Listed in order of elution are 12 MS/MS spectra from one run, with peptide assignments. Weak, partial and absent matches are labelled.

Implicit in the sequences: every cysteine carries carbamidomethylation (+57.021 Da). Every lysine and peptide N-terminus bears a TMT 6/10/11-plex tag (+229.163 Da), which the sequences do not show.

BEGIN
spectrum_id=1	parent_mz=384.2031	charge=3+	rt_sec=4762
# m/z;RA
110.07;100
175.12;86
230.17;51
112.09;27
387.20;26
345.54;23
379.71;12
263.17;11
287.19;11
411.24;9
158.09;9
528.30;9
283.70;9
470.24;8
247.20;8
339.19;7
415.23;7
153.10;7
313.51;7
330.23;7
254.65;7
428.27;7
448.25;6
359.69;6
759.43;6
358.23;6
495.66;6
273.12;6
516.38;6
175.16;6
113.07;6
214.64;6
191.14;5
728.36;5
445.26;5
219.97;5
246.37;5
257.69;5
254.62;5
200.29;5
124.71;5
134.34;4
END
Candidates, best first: {"GAST[Phospho]PPRR": 0.95}
Precursor error: +1.4 ppm | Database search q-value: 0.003 | From protein: Uncharacterized protein (CHLRE_16g685050v5, A8IS98)
Peaks accounted for: {"imm(R-17)": 112.09, "y1-17": 158.09, "y1": 175.12, "y3(2+)": 214.64, "tag ion": 230.17, "y4-17(2+)": 254.65, "y4(2+)": 263.17, "b1": 287.19, "a2": 330.23, "b2": 358.23, "y3-17": 411.24, "y3": 428.27, "b3": 445.26, "b4-98": 528.30}

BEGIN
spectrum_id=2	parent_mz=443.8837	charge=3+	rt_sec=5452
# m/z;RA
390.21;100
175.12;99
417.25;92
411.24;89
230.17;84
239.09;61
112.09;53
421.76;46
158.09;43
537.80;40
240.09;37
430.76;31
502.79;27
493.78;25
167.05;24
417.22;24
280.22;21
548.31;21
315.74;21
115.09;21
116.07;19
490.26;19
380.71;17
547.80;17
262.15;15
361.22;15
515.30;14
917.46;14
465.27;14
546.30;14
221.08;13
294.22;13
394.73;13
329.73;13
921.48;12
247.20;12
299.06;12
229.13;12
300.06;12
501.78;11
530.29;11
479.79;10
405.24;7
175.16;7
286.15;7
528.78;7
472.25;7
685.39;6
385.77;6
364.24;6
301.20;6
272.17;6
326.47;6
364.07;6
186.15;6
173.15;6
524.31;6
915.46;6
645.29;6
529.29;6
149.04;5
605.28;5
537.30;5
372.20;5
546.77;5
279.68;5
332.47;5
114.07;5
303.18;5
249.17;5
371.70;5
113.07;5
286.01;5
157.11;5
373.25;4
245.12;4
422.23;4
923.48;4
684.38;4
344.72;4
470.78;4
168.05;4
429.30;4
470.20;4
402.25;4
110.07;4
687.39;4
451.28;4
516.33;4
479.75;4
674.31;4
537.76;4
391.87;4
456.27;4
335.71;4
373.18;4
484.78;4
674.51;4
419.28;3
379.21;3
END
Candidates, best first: {"ATRS[Phospho]DEVSR": 0.99}
Precursor error: +0.3 ppm | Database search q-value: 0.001 | From protein: protein-serine/threonine phosphatase (CHLRE_02g141250v5, A0A2K3E435)
Peaks accounted for: {"imm(R-17)": 112.09, "y1-18": 157.11, "y1-17": 158.09, "y1": 175.12, "tag ion": 230.17, "y2-17": 245.12, "y2": 262.15, "b3(2+)": 279.68, "b1": 301.20, "y3": 361.22, "b5-98(2+)": 371.70, "b2": 402.25, "y4-18": 472.25, "y4": 490.26, "y5": 605.28, "y6-98": 674.31}

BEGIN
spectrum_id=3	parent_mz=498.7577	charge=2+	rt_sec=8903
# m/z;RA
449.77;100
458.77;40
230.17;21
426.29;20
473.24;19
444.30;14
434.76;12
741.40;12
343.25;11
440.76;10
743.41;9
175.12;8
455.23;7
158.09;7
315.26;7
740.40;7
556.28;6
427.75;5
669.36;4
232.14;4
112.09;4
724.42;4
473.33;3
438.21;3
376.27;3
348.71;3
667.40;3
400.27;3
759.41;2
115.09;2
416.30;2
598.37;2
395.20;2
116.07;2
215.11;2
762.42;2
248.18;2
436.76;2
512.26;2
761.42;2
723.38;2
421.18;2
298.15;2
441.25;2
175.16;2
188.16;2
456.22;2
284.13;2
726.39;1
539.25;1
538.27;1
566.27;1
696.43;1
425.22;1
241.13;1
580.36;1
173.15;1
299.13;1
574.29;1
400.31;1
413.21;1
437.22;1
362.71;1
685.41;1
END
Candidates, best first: {"LT[Phospho]PGSGR": 0.90, "LTPGS[Phospho]GR": 0.05}
Too few site-determining ions to place the modification firmly.
Precursor error: +0.4 ppm | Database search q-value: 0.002 | From protein: Uncharacterized protein (CHLRE_08g367250v5, A0A2K3DGY1)
Peaks accounted for for the leading candidate: {"imm(R-17)": 112.09, "y1-17": 158.09, "y1": 175.12, "y2-17": 215.11, "tag ion": 230.17, "y2": 232.14, "int PGSG": 299.13, "a1": 315.26, "b1": 343.25, "b2-98": 426.29, "precursor-98(2+)": 449.77, "y5-18": 455.23, "y5-17": 456.22, "y5": 473.24, "y6-98": 556.28, "b4-98": 580.36, "b5-98": 667.40, "b6-98": 724.42}

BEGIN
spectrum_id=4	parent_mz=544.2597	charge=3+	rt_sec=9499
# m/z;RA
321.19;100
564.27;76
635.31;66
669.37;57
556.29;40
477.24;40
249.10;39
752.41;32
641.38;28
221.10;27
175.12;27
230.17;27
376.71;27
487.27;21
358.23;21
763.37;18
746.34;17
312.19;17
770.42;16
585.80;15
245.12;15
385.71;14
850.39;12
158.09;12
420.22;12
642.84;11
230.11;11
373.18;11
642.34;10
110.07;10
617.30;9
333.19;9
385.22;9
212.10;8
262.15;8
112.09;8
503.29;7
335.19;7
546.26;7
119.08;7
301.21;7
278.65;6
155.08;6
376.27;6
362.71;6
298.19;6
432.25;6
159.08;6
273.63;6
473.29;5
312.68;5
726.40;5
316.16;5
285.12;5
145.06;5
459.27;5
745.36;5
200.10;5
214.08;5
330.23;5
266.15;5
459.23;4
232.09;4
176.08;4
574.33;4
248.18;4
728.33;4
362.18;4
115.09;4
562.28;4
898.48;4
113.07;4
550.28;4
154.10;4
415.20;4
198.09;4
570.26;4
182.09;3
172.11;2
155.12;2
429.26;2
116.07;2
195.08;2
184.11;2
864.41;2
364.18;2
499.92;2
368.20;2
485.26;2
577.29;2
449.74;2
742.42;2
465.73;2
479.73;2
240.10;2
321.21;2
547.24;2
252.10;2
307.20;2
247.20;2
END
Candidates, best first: {"QES[Phospho]LTQASGSASR": 0.99}
Precursor error: +0.6 ppm | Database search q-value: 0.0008 | From protein: Uncharacterized protein (CHLRE_16g682850v5, A0A2K3CUY1)
Peaks accounted for: {"imm(R-17)": 112.09, "int SG": 145.06, "y1-17": 158.09, "int AS": 159.08, "int QA-28": 172.11, "y1": 175.12, "int QA": 200.10, "int TQ-18": 212.10, "int SGS-18": 214.08, "int TQ": 230.11, "tag ion": 230.17, "int SGS": 232.09, "y2-17": 245.12, "y2": 262.15, "y6-18(2+)": 273.63, "y3-17": 316.16, "a1": 330.23, "y3": 333.19, "b1": 358.23, "y8-18(2+)": 373.18, "y4": 420.22, "y5-18": 459.23, "a2": 459.27, "y5": 477.24, "b2": 487.27, "y6-18": 546.26, "y6-17": 547.24, "b3-98": 556.29, "y6": 564.27, "y7-18": 617.30, "y7": 635.31, "b4-98": 669.37, "y8-18": 745.36, "y8-17": 746.34, "y8": 763.37, "b5-98": 770.42, "b5-18": 850.39, "y9": 864.41, "b6-98": 898.48}

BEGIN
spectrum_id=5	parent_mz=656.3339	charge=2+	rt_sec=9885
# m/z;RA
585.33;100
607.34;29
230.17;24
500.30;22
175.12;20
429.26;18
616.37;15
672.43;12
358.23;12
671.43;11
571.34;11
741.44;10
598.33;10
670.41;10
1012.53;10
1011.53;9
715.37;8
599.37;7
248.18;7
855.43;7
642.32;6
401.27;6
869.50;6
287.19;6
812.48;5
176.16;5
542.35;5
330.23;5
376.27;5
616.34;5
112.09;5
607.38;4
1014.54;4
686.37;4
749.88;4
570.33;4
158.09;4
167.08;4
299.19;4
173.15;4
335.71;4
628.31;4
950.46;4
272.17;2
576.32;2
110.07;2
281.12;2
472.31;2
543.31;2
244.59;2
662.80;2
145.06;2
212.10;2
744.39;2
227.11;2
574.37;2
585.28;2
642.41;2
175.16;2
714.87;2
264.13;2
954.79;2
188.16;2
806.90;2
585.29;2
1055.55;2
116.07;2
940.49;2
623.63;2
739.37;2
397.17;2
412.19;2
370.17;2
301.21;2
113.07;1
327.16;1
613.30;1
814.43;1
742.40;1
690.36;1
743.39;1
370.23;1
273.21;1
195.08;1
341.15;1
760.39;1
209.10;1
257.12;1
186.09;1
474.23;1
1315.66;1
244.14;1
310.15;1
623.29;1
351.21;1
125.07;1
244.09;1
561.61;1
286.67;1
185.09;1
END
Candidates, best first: {"GAALGAAAGTS[Phospho]R": 0.95, "GAALGAAAGT[Phospho]SR": 0.05}
Too few site-determining ions to place the modification firmly.
Precursor error: -1.1 ppm | From protein: 5-methyltetrahydropteroyltriglutamate--homocysteine S-methyltransferase (CHLRE_03g180750v5, A8JH37)
Peaks accounted for for the leading candidate: {"imm(R-17)": 112.09, "y1-17": 158.09, "y1": 175.12, "tag ion": 230.17, "y2-98": 244.14, "b1": 287.19, "a2": 330.23, "b2": 358.23, "a3": 401.27, "b3": 429.26, "b4": 542.35, "b5": 599.37, "a6": 642.41, "b6": 670.41, "b7": 741.44, "b8": 812.48, "b9": 869.50}

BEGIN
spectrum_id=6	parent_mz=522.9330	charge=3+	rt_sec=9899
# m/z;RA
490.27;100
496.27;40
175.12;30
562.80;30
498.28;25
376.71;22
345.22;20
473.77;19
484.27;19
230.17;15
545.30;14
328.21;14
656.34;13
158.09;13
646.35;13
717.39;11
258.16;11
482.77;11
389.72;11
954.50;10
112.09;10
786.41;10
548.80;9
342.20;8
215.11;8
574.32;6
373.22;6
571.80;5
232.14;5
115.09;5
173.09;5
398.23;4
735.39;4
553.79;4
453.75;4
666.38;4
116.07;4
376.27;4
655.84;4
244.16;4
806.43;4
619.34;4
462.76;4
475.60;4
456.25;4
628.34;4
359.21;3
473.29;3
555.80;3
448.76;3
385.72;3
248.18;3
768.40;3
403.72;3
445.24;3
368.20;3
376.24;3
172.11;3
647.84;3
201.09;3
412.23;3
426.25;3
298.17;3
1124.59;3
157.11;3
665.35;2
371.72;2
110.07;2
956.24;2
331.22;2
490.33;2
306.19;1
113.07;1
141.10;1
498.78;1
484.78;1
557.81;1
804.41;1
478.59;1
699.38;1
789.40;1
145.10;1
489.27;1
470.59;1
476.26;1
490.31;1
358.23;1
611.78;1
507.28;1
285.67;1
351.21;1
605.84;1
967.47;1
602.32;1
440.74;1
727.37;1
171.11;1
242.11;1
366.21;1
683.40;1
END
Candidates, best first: {"ERPAS[Phospho]ATAELGR": 0.99}
Precursor error: +0.4 ppm | From protein: Uncharacterized protein (CHLRE_01g029800v5, A0A2K3E6P4)
Peaks accounted for: {"imm(R-17)": 112.09, "int AT-28": 145.10, "y1-18": 157.11, "y1-17": 158.09, "int LG": 171.11, "int AT": 173.09, "y1": 175.12, "int AE": 201.09, "y2-17": 215.11, "tag ion": 230.17, "y2": 232.14, "b2(2+)": 258.16, "b3-17(2+)": 298.17, "a1": 331.22, "b4(2+)": 342.20, "y3": 345.22, "b1": 359.21, "b5-98(2+)": 376.71, "b6-98(2+)": 412.23, "y4-18": 456.25, "b7-98(2+)": 462.76, "precursor-98(3+)": 490.27, "b2-17": 498.28, "y5": 545.30, "y11-98(2+)": 555.80, "b9-98(2+)": 562.80, "b9(2+)": 611.78, "b10-98(2+)": 619.34, "y6-18": 628.34, "y6": 646.35, "b4-17": 666.38, "b4": 683.40, "y7-18": 699.38, "y7": 717.39, "y8-98": 786.41, "y10-98": 954.50, "b9-98": 1124.59}

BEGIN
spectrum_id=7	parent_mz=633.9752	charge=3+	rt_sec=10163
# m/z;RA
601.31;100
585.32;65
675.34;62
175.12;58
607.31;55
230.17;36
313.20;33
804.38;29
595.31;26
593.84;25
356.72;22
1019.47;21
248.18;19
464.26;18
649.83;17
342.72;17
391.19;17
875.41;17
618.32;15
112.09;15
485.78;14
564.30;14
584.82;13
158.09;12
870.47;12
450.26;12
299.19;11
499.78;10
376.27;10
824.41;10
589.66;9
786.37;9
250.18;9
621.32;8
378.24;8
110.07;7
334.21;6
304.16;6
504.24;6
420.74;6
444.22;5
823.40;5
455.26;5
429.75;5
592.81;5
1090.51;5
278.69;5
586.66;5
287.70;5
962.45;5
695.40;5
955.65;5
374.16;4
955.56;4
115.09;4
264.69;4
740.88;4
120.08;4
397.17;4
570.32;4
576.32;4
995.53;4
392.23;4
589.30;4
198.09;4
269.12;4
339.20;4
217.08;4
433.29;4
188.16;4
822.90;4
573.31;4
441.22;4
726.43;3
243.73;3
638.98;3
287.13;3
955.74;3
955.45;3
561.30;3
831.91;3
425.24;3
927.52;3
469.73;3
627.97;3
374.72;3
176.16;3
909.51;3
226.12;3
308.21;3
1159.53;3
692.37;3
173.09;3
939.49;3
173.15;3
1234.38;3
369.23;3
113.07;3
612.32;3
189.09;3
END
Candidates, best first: {"LRGS[Phospho]SAGSAEGGGLSER": 0.85, "LRGSS[Phospho]AGSAEGGGLSER": 0.15}
Too few site-determining ions to place the modification firmly.
Precursor error: -0.7 ppm | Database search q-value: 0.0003 | From protein: SAM domain-containing protein (CHLRE_01g004550v5, A0A2K3E531)
Peaks accounted for for the leading candidate: {"imm(R-17)": 112.09, "y1-17": 158.09, "y1": 175.12, "int SE-28": 189.09, "int SE": 217.08, "tag ion": 230.17, "b2(2+)": 250.18, "b3(2+)": 278.69, "y2-17": 287.13, "y2": 304.16, "b4-98(2+)": 313.20, "b5-98(2+)": 356.72, "y3-17": 374.16, "y3": 391.19, "b6-98(2+)": 392.23, "b7-98(2+)": 420.74, "b6(2+)": 441.22, "b8-98(2+)": 464.26, "b7(2+)": 469.73, "b9-98(2+)": 499.78, "b8-18(2+)": 504.24, "y5": 561.30, "b10-98(2+)": 564.30, "b11-98(2+)": 592.81, "precursor-98(3+)": 601.31, "y6": 618.32, "b12-98(2+)": 621.32, "precursor-18(3+)": 627.97, "b13-98(2+)": 649.83, "y7": 675.34, "y8-18": 786.37, "y8": 804.38, "y9": 875.41, "b8-98": 927.52, "y10": 962.45, "y11": 1019.47, "y12": 1090.51, "y13-18": 1159.53}

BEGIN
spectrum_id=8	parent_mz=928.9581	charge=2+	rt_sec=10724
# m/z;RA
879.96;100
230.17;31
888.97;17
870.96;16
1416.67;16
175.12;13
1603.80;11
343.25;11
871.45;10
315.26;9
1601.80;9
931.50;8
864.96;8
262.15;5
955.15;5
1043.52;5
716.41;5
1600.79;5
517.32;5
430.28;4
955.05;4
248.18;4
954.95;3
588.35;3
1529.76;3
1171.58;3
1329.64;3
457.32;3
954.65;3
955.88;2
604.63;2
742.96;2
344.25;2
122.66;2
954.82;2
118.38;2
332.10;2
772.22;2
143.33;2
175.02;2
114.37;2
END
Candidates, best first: {"LSSAQSQSQS[Phospho]QQLR": 0.55, "LSSAQSQS[Phospho]QSQQLR": 0.40}
Too few site-determining ions to place the modification firmly.
From protein: Uncharacterized protein (CHLRE_01g009500v5, A0A2K3E5B6)
Peaks accounted for for the leading candidate: {"y1": 175.12, "tag ion": 230.17, "a1": 315.26, "b1": 343.25, "b2": 430.28, "b3": 517.32, "b4": 588.35, "b5": 716.41, "precursor-98(2+)": 879.96, "b7": 931.50, "y9-98": 1043.52, "y10-98": 1171.58, "y12-98": 1329.64, "y13-98": 1416.67}

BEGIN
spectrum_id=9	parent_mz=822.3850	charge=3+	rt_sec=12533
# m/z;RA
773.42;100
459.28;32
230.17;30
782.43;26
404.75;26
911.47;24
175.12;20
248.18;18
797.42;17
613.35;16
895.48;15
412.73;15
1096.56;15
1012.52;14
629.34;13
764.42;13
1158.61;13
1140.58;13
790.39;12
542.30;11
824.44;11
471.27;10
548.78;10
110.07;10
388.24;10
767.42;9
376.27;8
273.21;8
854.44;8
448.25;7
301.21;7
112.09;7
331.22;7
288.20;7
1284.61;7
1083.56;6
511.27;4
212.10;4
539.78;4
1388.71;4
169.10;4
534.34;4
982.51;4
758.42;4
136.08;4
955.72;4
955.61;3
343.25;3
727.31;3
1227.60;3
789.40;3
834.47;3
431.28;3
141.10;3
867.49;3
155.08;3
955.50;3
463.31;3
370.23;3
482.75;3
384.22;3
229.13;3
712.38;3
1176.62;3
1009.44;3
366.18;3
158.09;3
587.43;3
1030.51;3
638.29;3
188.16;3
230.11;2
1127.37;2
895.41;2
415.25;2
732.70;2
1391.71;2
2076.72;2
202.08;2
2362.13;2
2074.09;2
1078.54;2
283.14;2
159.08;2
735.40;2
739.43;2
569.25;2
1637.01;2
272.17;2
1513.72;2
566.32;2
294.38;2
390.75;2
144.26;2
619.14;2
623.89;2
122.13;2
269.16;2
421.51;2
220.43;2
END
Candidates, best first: {"TQPGPGGASGGMGATGGPASAGGS[Phospho]LR": 0.99}
Precursor error: -1.5 ppm | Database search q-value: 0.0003 | From protein: Spermatogenesis-associated protein 17 (CHLRE_11g482300v5, A0A2K3D8V0)
Peaks accounted for: {"imm(R-17)": 112.09, "y1-17": 158.09, "y1": 175.12, "int SGG": 202.08, "int GPG": 212.10, "int GAT": 230.11, "tag ion": 230.17, "int QPG": 283.14, "y2": 288.20, "b1": 331.22, "int PGPGG": 366.18, "a2": 431.28, "b2": 459.28, "y5-98": 471.27, "y6-98": 542.30, "y5": 569.25, "b4": 613.35, "y7-98": 629.34, "y7": 727.31, "a6": 739.43, "b6": 767.42, "y9-98": 797.42, "b7": 824.44, "y10-98": 854.44, "a8": 867.49, "y9": 895.41, "b8": 895.48, "y11-98": 911.47, "b9": 982.51, "y11": 1009.44, "y12-98": 1012.52, "b11-18": 1078.54, "y13-98": 1083.56, "b11": 1096.56, "y14-98": 1140.58, "b12": 1227.60, "b13": 1284.61, "b16": 1513.72}

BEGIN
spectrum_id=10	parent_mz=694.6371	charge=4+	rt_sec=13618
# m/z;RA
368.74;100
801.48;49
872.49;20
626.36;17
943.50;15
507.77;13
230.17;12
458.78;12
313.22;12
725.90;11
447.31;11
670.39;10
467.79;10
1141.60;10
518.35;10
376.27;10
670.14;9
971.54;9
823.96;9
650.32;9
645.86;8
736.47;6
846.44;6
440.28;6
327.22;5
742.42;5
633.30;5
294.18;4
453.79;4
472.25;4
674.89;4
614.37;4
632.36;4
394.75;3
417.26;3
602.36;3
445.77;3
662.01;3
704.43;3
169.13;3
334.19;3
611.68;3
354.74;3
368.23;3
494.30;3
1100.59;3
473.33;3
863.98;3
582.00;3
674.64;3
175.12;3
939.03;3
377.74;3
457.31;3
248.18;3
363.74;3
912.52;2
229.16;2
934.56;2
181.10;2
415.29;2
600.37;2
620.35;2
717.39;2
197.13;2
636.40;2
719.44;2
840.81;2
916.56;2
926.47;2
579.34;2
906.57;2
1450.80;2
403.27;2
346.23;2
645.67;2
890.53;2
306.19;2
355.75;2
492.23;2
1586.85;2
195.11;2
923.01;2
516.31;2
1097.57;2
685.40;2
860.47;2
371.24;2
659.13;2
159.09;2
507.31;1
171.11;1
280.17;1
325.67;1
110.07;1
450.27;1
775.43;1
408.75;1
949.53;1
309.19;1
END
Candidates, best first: {"ARPVT[Phospho]PTPPVPPRPSDPWAAK": 0.90}
Precursor error: +5.6 ppm | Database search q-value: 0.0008 | From protein: non-specific serine/threonine protein kinase (CHLRE_01g001800v5, A0A2K3E4Q7)
Peaks accounted for: {"imm(W)": 159.09, "int PV-28": 169.13, "int PP": 195.11, "int PV": 197.13, "b2(2+)": 229.16, "tag ion": 230.17, "int PPV": 294.18, "b4(2+)": 327.22, "b5-98(2+)": 368.74, "y1": 376.27, "b6-98(2+)": 417.26, "b2-17": 440.28, "y2": 447.31, "b2": 457.31, "b7-98(2+)": 467.79, "b7-18(2+)": 507.77, "b8-98(2+)": 516.31, "y3": 518.35, "y14(3+)": 582.00, "b10-98(2+)": 614.37, "b4-17": 636.40, "int PPRPSD": 650.32, "precursor-98(4+)": 670.14, "precursor-98(4+)+i": 670.39, "y4": 704.43, "y11-17(2+)": 717.39, "y11(2+)": 725.90, "b5-98": 736.47, "y12(2+)": 775.43, "y5": 801.48, "y13(2+)": 823.96, "y14-17(2+)": 863.98, "y14(2+)": 872.49, "y15(2+)": 923.01, "b7-98": 934.56, "b16-98(2+)": 939.03, "y16(2+)": 971.54, "y8": 1100.59, "y11": 1450.80}

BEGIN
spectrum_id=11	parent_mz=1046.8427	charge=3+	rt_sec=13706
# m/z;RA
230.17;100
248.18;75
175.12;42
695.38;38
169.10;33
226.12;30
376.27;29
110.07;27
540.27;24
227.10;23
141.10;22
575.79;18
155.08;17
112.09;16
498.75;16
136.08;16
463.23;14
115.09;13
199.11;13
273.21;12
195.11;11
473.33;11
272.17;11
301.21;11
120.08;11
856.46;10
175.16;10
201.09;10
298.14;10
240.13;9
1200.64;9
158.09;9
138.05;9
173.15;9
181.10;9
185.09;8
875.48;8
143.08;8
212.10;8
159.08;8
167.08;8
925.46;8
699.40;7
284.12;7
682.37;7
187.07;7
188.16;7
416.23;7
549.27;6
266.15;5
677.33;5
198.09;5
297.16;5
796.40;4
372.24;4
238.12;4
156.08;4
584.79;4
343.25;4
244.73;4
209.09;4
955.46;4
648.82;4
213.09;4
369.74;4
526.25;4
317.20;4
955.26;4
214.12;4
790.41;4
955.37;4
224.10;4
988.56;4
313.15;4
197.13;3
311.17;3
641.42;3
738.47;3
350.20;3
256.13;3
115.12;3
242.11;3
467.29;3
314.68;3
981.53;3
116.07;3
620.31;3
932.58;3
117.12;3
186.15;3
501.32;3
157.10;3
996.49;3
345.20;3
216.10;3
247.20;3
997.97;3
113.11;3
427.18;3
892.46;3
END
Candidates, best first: {"DVTHGGEATAAGGVPQYPDLPT[Phospho]PPASPAR": 0.98}
Precursor error: +1.3 ppm | From protein: Uncharacterized protein (CHLRE_03g177650v5, A0A2K3DXH6)
Peaks accounted for: {"imm(H)": 110.07, "imm(R-17)": 112.09, "imm(Y)": 136.08, "y1-17": 158.09, "y1": 175.12, "int GGV": 214.12, "tag ion": 230.17, "int PAS-18": 238.12, "int PAS": 256.13, "int PPA": 266.15, "int GGVP": 311.17, "a1": 317.20, "b1": 345.20, "b7(2+)": 463.23, "b8(2+)": 498.75, "b9-18(2+)": 540.27, "b9(2+)": 549.27, "b10-18(2+)": 575.79, "b10(2+)": 584.79, "b11(2+)": 620.31, "b12(2+)": 648.82, "b13(2+)": 677.33, "b4": 682.37, "y7": 695.38, "y9-98": 875.48, "b7": 925.46, "y10-98": 988.56, "b8": 996.49, "y12-98": 1200.64}

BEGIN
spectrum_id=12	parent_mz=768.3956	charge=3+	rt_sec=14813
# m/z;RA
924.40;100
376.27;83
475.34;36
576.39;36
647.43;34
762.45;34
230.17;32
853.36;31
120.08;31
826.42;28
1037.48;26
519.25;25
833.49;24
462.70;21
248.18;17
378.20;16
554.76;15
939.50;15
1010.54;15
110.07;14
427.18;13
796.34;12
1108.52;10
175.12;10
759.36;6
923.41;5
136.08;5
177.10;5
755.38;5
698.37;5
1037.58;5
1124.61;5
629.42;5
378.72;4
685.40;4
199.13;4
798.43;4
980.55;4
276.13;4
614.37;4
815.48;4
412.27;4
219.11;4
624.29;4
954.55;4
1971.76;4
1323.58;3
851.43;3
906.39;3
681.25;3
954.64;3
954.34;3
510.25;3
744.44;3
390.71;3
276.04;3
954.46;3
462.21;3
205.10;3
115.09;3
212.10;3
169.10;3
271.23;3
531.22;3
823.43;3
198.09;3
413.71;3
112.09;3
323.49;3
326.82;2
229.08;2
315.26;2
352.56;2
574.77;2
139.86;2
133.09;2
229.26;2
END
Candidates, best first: {"IS[Phospho]GGGDGALAASGFADATVK": 0.99}
Precursor error: +1.6 ppm | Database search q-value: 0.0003 | From protein: Flagellar associated protein (CHLRE_14g614850v5, A0A2K3CXH6)
Peaks accounted for: {"imm(F)": 120.08, "int GF-28": 177.10, "int GF": 205.10, "int FA": 219.11, "tag ion": 230.17, "int GFA": 276.13, "a1": 315.26, "y1": 376.27, "b2-98": 412.27, "y2": 475.34, "b2": 510.25, "y3": 576.39, "b4": 624.29, "y4-18": 629.42, "y4": 647.43, "b6-98": 698.37, "y5-18": 744.44, "b7-98": 755.38, "y5": 762.45, "b6": 796.34, "y6-18": 815.48, "b8-98": 826.42, "y6": 833.49, "b7": 853.36, "b8-18": 906.39, "b8": 924.40, "b9-98": 939.50, "y7": 980.55, "b10-98": 1010.54, "b9": 1037.48, "y8": 1037.58, "b10": 1108.52, "y9": 1124.61}

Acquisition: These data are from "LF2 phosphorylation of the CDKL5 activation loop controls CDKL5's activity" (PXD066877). Species sampled: Chlamydomonas reinhardtii. Sample details: method: TMT 6-plex, Q Exactive Plus. Peptides were produced with trypsin as the protease. Method used for fragmentation: HCD.